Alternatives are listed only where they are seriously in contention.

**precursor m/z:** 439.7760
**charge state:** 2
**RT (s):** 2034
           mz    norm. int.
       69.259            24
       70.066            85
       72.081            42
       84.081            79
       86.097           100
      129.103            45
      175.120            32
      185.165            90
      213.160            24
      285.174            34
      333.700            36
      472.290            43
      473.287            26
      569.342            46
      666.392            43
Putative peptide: IVPPPVTR
Estimated confidence: firm
Formula: C41H71N11O10; Precursor mass error: -1.2 ppm; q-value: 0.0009; Order not fixed by the main ion series: I1-V2, P5-T7
Identified fragments:
175.12  y1
472.29  y4
569.34  y5
285.17  y5++
666.39  y6
333.70  y6++
213.16  b2
185.17  a2
70.07  imm P
72.08  imm V
86.10  imm L/I

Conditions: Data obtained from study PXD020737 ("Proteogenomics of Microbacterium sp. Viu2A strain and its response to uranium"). This one is from Microbacterium sp. The proteins had been digested by trypsin. Measurements were performed with Q Exactive HF as the instrument.